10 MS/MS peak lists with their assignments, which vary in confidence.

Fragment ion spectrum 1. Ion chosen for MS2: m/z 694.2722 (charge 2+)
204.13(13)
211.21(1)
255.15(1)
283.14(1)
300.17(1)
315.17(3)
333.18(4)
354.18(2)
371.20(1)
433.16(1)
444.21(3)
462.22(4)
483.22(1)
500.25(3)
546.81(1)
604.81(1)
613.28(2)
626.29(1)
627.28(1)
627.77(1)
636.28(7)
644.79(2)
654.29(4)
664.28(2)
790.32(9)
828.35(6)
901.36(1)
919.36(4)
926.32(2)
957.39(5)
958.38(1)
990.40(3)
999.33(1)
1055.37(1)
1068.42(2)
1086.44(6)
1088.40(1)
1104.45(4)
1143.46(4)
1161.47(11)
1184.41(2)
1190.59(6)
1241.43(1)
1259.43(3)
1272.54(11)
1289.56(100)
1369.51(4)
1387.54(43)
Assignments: y2 = 204.13, y3 = 333.18, y4 = 462.22, y6 = 664.28, b3 = 300.17, b4 = 371.20, b5 = 500.25, b9 = 926.32, b10 = 1055.37, b11 = 1184.41, b12 = 1241.43, y3-H2O = 315.17, y4-H2O = 444.21, y8-H3PO4 = 790.32, y9-H3PO4 = 919.36, y9-H2O = 999.33, y10-H3PO4 = 990.40, y11-H3PO4 = 1104.45, y12-H3PO4 = 1161.47, b3-NH3 = 283.14, b4-NH3 = 354.18, b5-NH3 = 483.22, b7-H3PO4 = 626.29, b9-H3PO4 = 828.35, b10-H3PO4 = 957.39, b11-H3PO4 = 1086.44, b12-H3PO4 = 1143.46, prec = 1387.54
Ranked matches:
* KGNAEGS[Phospho]SDEEGK: probable
* KGNAEGSS[Phospho]DEEGK: outside chance
The site of the modification is ambiguous.

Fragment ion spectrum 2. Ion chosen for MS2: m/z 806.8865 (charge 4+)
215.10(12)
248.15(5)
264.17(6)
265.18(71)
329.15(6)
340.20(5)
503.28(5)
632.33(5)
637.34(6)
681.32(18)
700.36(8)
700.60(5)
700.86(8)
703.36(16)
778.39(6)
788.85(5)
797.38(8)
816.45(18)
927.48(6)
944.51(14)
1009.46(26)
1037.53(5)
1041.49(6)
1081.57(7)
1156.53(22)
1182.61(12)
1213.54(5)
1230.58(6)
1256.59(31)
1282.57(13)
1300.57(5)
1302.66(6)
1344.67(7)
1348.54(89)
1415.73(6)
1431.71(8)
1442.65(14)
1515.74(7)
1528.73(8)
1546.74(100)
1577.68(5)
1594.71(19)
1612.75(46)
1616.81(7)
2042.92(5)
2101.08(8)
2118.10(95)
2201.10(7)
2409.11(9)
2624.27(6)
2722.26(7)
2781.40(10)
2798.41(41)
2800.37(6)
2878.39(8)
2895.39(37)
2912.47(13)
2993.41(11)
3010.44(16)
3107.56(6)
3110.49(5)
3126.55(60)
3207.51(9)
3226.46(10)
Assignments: y4 = 503.28, y5 = 632.33, y6 = 703.36, y7 = 816.45, y8 = 944.51, y9 = 1081.57, y10 = 1182.61, y19 = 2118.10, y27 = 3010.44, b2 = 215.10, b3 = 329.15, b8 = 797.38, b19 = 2042.92, b25 = 2722.26, y8-NH3 = 927.48, y19-NH3 = 2101.08, y26-H3PO4 = 2798.41, y26-H2O = 2878.39, y27-H3PO4 = 2912.47, y27-NH3 = 2993.41, y28-NH3 2+ = 1546.74, b10-H3PO4 = 1009.46, b25-H3PO4 = 2624.27, int(PGGK) = 340.20
Ranked matches:
* DVNPGGKEET[Phospho]PGQRPAVTETHQLAELNEK: probable

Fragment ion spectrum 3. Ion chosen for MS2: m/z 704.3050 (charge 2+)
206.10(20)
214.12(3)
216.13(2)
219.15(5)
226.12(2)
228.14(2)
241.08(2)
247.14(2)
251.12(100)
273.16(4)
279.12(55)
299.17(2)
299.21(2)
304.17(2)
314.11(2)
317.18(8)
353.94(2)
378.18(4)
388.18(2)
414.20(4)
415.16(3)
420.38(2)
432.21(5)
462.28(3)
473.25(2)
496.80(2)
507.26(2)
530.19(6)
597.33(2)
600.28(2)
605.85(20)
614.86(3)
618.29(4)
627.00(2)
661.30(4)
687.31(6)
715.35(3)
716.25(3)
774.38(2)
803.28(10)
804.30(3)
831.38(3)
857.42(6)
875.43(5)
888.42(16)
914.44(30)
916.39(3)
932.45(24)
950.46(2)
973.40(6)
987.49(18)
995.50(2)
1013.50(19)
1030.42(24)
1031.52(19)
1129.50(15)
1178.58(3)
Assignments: y2 = 314.11, y3 = 415.16, y4 = 530.19, y6 = 803.28, y7 = 916.39, y8 = 973.40, y9 = 1030.42, y10 = 1129.50, b2 = 279.12, b3 = 378.18, y2-H3PO4 = 216.13, y3-H3PO4 = 317.18, y4-H3PO4 = 432.21, y5-H3PO4 = 618.29, y8-H3PO4 = 875.43, y9-H3PO4 = 932.45, y10-H3PO4 = 1031.52, y11-H3PO4 = 1178.58, a2 = 251.12, int(VGG) = 214.12, int(FV-CO) = 219.15, int(GGL) = 228.14, int(FV) = 247.14, int(FVG) = 304.17
Ranked matches:
* MFVGGLSWDTS[Phospho]K: probable
* MFVGGLSWDT[Phospho]SK: outside chance
The site of the modification is ambiguous.

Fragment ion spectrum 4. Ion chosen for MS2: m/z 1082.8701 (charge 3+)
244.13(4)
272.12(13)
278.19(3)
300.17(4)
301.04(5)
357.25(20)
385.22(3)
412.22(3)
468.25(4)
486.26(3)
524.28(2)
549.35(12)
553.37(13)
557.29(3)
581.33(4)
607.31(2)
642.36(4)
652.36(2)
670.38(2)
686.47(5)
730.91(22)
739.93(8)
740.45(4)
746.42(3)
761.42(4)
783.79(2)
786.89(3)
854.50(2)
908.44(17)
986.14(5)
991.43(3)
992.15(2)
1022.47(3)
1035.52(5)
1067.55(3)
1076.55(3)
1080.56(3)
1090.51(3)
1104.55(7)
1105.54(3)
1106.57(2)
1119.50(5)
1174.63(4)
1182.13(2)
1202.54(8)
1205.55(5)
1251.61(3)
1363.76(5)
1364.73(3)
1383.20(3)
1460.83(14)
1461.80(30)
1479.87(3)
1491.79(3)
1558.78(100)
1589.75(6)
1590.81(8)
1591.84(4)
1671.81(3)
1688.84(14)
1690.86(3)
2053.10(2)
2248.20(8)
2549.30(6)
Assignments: y3 = 357.25, y5 = 553.37, y8 = 854.50, y9 = 1035.52, y11 = 1251.61, y14 = 1558.78, b3 = 272.12, b4 = 385.22, b5 = 486.26, b7 = 670.38, b15 = 1589.75, b16 = 1688.84, b21 2+ = 1106.57, y13-H3PO4 = 1363.76, y14-H3PO4 = 1460.83, y14-H3PO4 2+ = 730.91, y20-H3PO4 2+ = 1076.55, b5-H2O = 468.25, b6-H2O = 581.33, b7-H2O = 652.36, b11-H3PO4 = 1080.56, b15-H3PO4 = 1491.79, b15-NH3 2+ = 786.89, b16-NH3 = 1671.81, a3 = 244.13, int(PAKD) = 412.22
Ranked matches:
* DGVLTLANNVT[Phospho]PAKDVPPLSET[Phospho]EATPVPIK: uncertain
* DGVLTLANNVT[Phospho]PAKDVPPLSETEAT[Phospho]PVPIK: outside chance
The site of the modification is ambiguous.

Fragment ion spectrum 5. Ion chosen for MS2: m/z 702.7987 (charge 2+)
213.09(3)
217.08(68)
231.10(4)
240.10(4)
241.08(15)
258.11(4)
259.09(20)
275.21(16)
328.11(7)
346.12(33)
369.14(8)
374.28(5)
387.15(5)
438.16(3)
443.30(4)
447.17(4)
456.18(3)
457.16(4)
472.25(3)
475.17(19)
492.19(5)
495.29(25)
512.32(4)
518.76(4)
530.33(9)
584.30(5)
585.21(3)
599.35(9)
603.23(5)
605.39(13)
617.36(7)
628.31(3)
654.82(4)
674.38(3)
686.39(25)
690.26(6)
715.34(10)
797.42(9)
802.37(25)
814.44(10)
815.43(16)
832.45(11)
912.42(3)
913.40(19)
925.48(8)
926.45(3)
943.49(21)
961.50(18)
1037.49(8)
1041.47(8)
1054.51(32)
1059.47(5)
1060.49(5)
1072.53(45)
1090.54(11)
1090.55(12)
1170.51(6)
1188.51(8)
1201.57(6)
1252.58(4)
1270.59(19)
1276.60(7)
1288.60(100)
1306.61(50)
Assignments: y2 = 275.21, y3 = 374.28, y5 = 628.31, y6 = 715.34, y7 = 802.37, y9 = 1059.47, y10 = 1188.51, b2 = 217.08, b3 = 346.12, b4 = 475.17, b5 = 603.23, b6 = 690.26, y4-H3PO4 = 443.30, y5-H3PO4 = 530.33, y6-H3PO4 = 617.36, y8-H3PO4 = 832.45, y8-H2O = 912.42, y8-NH3 = 913.40, y9-H3PO4 = 961.50, y9-H2O = 1041.47, y10-H3PO4 = 1090.54, y10-H2O = 1170.51, b3-H2O = 328.11, b4-H2O = 457.16, b5-H2O = 585.21, a4 = 447.17, int(EEQ-H2O) = 369.14, int(EEQ) = 387.15
Ranked matches:
* SEEEQSSSS[Phospho]VKK: favoured
* SEEEQSSS[Phospho]SVKK: outside chance
The site of the modification is ambiguous.

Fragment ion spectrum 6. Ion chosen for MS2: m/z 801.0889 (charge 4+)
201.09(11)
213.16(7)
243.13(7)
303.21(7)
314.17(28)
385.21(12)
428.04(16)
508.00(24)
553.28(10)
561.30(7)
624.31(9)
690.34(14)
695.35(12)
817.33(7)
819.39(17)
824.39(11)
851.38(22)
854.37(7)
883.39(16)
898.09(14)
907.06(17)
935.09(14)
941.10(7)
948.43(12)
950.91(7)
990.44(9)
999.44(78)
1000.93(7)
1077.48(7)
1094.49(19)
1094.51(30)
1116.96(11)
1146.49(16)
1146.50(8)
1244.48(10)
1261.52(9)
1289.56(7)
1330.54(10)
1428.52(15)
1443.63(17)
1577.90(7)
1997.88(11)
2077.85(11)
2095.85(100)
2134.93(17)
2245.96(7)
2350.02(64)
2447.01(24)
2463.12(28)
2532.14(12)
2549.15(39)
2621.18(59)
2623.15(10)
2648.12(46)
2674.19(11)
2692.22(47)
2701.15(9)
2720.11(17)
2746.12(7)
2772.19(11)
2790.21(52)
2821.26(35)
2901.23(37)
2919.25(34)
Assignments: y2 = 303.21, y4 = 561.30, y5 = 690.34, y6 = 819.39, y7 = 948.43, y8 = 1077.48, y9 = 1244.48, y22 = 2746.12, b3 = 314.17, b4 = 385.21, y9-H3PO4 = 1146.49, y10-H3PO4 = 1261.52, y11-H3PO4 = 1428.52, y17-H3PO4 = 2095.85, y18-H3PO4 2+ = 1116.96, y22-H3PO4 = 2648.12, y24-H3PO4 = 2790.21, y25-H3PO4 = 2919.25
Ranked matches:
* ALEAASLSQHPPSLC[Carbamidomethyl]IS[Phospho]DS[Phospho]EEEEEERK: probable
* ALEAASLSQHPPS[Phospho]LC[Carbamidomethyl]ISDS[Phospho]EEEEEERK: outside chance
The site of the modification is ambiguous.

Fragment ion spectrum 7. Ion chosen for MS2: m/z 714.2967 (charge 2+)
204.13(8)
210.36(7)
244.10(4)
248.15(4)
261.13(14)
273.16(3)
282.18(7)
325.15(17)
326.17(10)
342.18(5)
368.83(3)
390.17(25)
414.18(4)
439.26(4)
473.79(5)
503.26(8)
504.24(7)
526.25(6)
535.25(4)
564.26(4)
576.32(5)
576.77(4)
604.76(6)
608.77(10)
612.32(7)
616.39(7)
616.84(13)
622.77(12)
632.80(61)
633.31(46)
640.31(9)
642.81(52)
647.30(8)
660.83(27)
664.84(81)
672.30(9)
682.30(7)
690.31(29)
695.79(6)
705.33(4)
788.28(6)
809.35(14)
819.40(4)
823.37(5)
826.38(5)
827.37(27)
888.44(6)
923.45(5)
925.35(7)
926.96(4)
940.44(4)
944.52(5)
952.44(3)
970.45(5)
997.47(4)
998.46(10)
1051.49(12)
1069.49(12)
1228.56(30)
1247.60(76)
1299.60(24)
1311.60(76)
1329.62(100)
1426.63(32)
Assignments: y2 = 204.13, y8 = 788.28, y9 = 925.35, b2 = 261.13, b3 = 390.17, b4 = 503.26, b5 = 640.31, b7 = 826.38, y3-H3PO4 = 273.16, y6-H3PO4 = 504.24, y8-H3PO4 = 690.31, y9-H3PO4 = 827.37, y9-H3PO4 2+ = 414.18, y11-H3PO4 = 1069.49, y11-H3PO4 2+ = 535.25, y12-H3PO4 2+ = 608.77, b3-CH4SO = 326.17, b4-CH4SO = 439.26, b5-CH4SO = 576.32, b8-CH4SO = 819.40, a5 = 612.32, prec-CH4SO 2+ = 682.30
Ranked matches:
* LM[Oxidation]ELHGEGSSS[Phospho]GK: favoured
* LM[Oxidation]ELHGEGSS[Phospho]SGK: outside chance
* LM[Oxidation]ELHGEGS[Phospho]SSGK: outside chance
The site of the modification is ambiguous.

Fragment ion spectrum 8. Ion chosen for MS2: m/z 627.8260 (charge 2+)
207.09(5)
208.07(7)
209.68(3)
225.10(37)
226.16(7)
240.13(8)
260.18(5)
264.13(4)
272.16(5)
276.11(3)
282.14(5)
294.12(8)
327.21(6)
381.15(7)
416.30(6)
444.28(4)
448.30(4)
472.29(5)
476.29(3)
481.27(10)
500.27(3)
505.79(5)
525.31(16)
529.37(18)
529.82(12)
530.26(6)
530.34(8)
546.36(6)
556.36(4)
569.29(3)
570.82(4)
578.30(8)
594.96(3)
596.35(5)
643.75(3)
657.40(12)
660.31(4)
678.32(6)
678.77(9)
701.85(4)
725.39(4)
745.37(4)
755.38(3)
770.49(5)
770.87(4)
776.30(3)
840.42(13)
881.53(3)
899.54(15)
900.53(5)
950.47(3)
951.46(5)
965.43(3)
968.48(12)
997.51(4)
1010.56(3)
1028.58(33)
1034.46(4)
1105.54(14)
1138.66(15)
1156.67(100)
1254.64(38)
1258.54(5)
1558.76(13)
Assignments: y3 = 416.30, y6 = 755.38, y8 = 997.51, b4 = 500.27, y5-H3PO4 = 556.36, y6-H3PO4 = 657.40, y7-H3PO4 = 770.49, y8-H3PO4 = 899.54, y9-H3PO4 = 1028.58, b2-H2O = 240.13, b9-H3PO4 = 1010.56, b9-H3PO4 2+ = 505.79, prec = 1254.64
Ranked matches:
* KEEITGT[Phospho]LRK: favoured
* KEEIT[Phospho]GTLRK: outside chance
The site of the modification is ambiguous.

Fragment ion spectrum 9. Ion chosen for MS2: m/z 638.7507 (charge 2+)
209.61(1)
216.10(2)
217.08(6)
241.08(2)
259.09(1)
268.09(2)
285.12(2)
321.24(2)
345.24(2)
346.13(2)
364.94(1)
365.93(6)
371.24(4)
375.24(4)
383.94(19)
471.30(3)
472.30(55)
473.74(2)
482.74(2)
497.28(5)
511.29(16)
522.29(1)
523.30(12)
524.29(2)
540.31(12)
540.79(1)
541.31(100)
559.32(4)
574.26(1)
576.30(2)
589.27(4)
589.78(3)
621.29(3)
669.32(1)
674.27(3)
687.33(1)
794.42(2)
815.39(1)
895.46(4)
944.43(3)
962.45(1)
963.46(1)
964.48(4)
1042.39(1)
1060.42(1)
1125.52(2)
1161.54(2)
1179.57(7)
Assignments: y6 = 674.27, y9 = 1060.42, b2 = 217.08, b3 = 346.13, y6-H3PO4 = 576.30, y9-H3PO4 = 962.45, y9-H2O = 1042.39
Ranked matches:
* SEEEQS[Phospho]SSSVK: outside chance
* SEEEQSSSS[Phospho]VK: outside chance
* SEEEQSS[Phospho]SSVK: outside chance
* SEEEQSSS[Phospho]SVK: outside chance
The site of the modification is ambiguous.

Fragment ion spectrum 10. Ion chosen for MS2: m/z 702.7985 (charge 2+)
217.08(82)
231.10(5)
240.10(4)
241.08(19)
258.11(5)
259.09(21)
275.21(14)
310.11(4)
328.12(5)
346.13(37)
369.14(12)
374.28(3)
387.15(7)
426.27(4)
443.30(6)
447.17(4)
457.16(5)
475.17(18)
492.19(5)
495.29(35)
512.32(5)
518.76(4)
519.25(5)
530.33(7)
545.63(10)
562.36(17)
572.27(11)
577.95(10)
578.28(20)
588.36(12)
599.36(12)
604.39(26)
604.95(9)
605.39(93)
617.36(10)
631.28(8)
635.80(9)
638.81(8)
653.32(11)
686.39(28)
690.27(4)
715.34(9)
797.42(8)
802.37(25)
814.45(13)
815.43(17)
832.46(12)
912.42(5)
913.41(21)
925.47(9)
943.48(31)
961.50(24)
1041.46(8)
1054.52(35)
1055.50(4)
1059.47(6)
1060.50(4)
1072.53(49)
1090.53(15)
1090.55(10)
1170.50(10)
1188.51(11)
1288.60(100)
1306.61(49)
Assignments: y2 = 275.21, y3 = 374.28, y6 = 715.34, y7 = 802.37, y9 = 1059.47, y10 = 1188.51, b2 = 217.08, b3 = 346.13, b4 = 475.17, b6 = 690.27, y4-H3PO4 = 443.30, y5-H3PO4 = 530.33, y6-H3PO4 = 617.36, y8-H3PO4 = 832.46, y8-H2O = 912.42, y8-NH3 = 913.41, y9-H3PO4 = 961.50, y9-H2O = 1041.46, y10-H3PO4 = 1090.53, y10-H2O = 1170.50, b3-H2O = 328.12, b4-H2O = 457.16, a4 = 447.17, int(EEQ-H2O) = 369.14, int(EEQ) = 387.15
Ranked matches:
* SEEEQSSSS[Phospho]VKK: favoured
* SEEEQSSS[Phospho]SVKK: outside chance
* SEEEQSS[Phospho]SSVKK: outside chance
The site of the modification is ambiguous.

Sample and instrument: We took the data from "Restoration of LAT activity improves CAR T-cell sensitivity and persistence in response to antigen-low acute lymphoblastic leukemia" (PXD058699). Source organism: Homo sapiens. The digesting enzyme was trypsin. Mass spectrometer: Q Exactive HF-X. The software merged each recognised isotope cluster into one peak at charge 1.